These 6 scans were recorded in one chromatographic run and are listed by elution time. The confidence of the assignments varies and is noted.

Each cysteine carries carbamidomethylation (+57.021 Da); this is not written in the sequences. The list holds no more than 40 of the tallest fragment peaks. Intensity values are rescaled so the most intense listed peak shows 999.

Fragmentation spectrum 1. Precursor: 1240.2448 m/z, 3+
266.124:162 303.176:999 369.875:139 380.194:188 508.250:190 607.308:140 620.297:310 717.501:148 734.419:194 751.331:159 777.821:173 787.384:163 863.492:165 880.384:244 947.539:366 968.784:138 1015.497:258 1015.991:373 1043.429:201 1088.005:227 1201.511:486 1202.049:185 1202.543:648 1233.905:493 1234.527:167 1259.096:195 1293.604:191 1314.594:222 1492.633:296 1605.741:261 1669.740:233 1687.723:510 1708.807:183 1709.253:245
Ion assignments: 303.176 (y(2) +QR) | 620.297 (y(5) +TTD) | 751.331 (y(6) +M) | 880.384 (y(7) +E) | 1043.429 (y(8) +Y) | 1201.511 (y(10) +SA) | 1314.594 (y(11) +I) | 1687.723 (y(15)) | 1492.633 (y(27)^2) | 1605.741 (y(29)^2 +LL) | 1669.740 (y(30)^2 +Q) | 380.194 (b(3) +ELH) | 508.250 (b(4) +Q) | 734.419 (b(6) +LL) | 947.539 (b(8) +GR) | 1015.991 (b(18)^2) | 1088.005 (b(20)^2 +GS) | 1202.543 (b(22)^2 +ND) | 1259.096 (b(23)^2 +I) | 1293.604 (b(24)-H2O^2) | 1233.905 (parent-H2O^3) | 266.124 (HQ internal)
Sequence: ELHQLLGRPHGFEAN[Deamidated]NTDGSNDISAYEMTTDQR isolated at M+1 [45%] / ELHQLLGRPHGFEANN[Deamidated]TDGSNDISAYEMTTDQR isolated at M+1 [40%]

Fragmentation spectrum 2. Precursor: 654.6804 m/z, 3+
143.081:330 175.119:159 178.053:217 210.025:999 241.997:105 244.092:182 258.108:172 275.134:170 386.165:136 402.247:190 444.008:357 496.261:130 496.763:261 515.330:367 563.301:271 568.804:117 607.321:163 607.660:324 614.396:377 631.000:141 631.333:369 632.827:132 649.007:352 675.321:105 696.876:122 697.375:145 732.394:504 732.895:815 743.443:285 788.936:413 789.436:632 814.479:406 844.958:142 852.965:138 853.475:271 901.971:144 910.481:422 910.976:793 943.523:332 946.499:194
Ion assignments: 175.119 (y(1) +R) | 402.247 (y(3) +NL) | 515.330 (y(4) +I) | 614.396 (y(5) +V) | 743.443 (y(6) +E) | 814.479 (y(7) +A) | 943.523 (y(8) +E) | 632.827 (y(11)^2 +E[Cation:Na]GI) | 696.876 (y(12)^2 +K) | 732.394 (y(13)^2 +A) | 788.936 (y(14)^2 +L) | 852.965 (y(15)^2 +Q) | 910.481 (y(16)^2 +D) | 607.321 (y(16)^3) | 631.000 (y(17)^3 +A) | 143.081 (b(2) +AA) | 258.108 (b(3) +D) | 386.165 (b(4) +Q) | 901.971 (y(16)-NH3^2) | 649.007 (parent-NH3^3) | 244.092 (DQ internal) | 607.660 (y(16)^3 13C) | 697.375 (y(12)^2 13C) | 732.895 (y(13)^2 13C) | 789.436 (y(14)^2 13C) | 853.475 (y(15)^2 13C) | 910.976 (y(16)^2 13C)
Sequence: AADQLAKEGIEAEVINLR plus a sodium ion in place of a proton (+21.982 Da), site not determined [90%]

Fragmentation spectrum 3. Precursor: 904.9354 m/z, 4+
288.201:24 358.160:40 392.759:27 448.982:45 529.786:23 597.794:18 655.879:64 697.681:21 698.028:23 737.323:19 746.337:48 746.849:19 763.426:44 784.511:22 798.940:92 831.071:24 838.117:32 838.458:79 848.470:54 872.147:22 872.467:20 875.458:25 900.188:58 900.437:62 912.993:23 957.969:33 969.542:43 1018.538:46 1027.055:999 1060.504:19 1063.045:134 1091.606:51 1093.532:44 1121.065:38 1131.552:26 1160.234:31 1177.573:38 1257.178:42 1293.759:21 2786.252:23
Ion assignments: 288.201 (y(2) +LR) | 529.786 (y(8)^2) | 957.969 (y(16)^2) | 1063.045 (y(18)^2 +PL) | 1177.573 (y(20)^2 +ND) | 831.071 (y(21)^3 +H) | 1060.504 (y(27)^3) | 1093.532 (y(28)^3 +V) | 1160.234 (y(30)^3 +SI) | 746.337 (b(13)^2) | 737.323 (b(13)-H2O^2) | 900.188 (parent-H2O^4) | 900.437 (parent-NH3^4)
Sequence: HSIVEQTAMQHNDPLSLVETPDDQLDREELR isolated at M+1 [75%] / HSIVEQ[Deamidated]TAMQHNDPLSLVETPDDQLDREELR [5%] / HSIVEQTAMQ[Deamidated]HNDPLSLVETPDDQLDREELR [5%]

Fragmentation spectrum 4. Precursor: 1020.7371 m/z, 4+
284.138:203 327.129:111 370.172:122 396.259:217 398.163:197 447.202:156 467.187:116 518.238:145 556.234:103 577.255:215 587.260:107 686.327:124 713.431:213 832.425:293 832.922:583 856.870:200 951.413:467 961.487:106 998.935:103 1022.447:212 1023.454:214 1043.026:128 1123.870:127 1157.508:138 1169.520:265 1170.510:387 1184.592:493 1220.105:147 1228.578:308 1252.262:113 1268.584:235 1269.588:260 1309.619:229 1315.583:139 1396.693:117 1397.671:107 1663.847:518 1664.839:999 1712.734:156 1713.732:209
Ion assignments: 577.255 (y(5)) | 951.413 (y(8) +PYN) | 1022.447 (y(9) +A) | 1169.520 (y(10) +F) | 1268.584 (y(11) +V) | 1396.693 (y(12) +K) | 1663.847 (y(15) +PGL) | 832.425 (y(15)^2) | 327.129 (b(4)) | 398.163 (b(5) +A) | 556.234 (b(7) +SA) | 1712.734 (b(18)) | 856.870 (b(18)^2) | 467.187 (b(6)-H2O) | 1397.671 (b(28)-NH3^2) | 370.172 (a(5)) | 396.259 (PGLK internal) | 447.202 (PWY internal) | 518.238 (APWY internal) | 832.922 (y(15)^2 13C) | 1023.454 (y(9) 13C) | 1269.588 (y(11) 13C) | 1664.839 (y(15) 13C) | 1713.732 (b(18) 13C)
Sequence: GPN[Deamidated]GASAGVAAQHSQCFAPWYASVPGLKVFAPYNSEDAR isolated at M+1 [90%]

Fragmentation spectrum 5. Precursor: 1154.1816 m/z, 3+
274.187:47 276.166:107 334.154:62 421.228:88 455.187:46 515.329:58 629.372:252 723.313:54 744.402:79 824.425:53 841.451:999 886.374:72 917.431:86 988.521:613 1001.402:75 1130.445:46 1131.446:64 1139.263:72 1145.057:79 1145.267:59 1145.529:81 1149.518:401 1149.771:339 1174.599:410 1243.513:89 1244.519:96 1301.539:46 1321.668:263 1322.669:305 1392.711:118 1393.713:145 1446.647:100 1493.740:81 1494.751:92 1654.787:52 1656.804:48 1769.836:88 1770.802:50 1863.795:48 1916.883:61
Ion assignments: 274.187 (y(2) +VR) | 515.329 (y(4) +QI) | 629.372 (y(5) +N) | 744.402 (y(6) +D) | 841.451 (y(7) +P) | 421.228 (y(7)^2) | 988.521 (y(8) +F) | 1174.599 (y(9) +W) | 1321.668 (y(10) +F) | 1392.711 (y(11) +A) | 1493.740 (y(12) +T) | 723.313 (b(6)) | 886.374 (b(7) +Y) | 1001.402 (b(8) +D) | 1130.445 (b(9) +E) | 824.425 (y(7)-NH3) | 334.154 (FW internal) | 455.187 (PDNQ internal) | 1131.446 (b(9) 13C) | 1322.669 (y(10) 13C) | 1393.713 (y(11) 13C) | 1494.751 (y(12) 13C)
Sequence: AFTCKDYDELGNQFDCTAFWFPDNQIVR isolated at M+3 [85%] / AFTCKDYDELGN[Deamidated]QFDCTAFWFPDNQIVR isolated at M+2 [10%]

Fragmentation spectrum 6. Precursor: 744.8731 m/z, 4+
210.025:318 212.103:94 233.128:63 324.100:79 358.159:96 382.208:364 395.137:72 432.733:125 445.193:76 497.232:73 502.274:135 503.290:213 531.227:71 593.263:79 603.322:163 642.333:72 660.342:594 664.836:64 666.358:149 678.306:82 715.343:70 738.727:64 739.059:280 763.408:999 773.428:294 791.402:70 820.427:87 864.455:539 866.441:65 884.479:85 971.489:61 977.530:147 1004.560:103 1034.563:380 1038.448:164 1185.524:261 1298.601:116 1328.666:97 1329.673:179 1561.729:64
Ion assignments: 503.290 (y(5)) | 666.358 (y(6) +Y) | 763.408 (y(7) +P) | 382.208 (y(7)^2) | 864.455 (y(8) +T) | 432.733 (y(8)^2) | 977.530 (y(9) +I) | 1034.563 (y(10) +G) | 324.100 (b(2) +YC) | 395.137 (b(3) +A) | 1038.448 (b(9)) | 1185.524 (b(10) +F) | 593.263 (b(10)^2) | 1298.601 (b(11) +I) | 212.103 (PN internal)
Sequence: YCALKDASEFIFDGPNLGITPYGGLTR isolated at M+1 [90%]

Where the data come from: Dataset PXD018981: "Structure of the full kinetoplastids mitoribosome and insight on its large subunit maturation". The study's record names Leishmania tarentolae and Trypanosoma cruzi cruzi. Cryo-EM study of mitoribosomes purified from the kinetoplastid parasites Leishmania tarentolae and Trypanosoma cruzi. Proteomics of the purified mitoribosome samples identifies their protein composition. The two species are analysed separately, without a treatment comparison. The peptides come from proteins digested with trypsin. The instrument used was Q Exactive.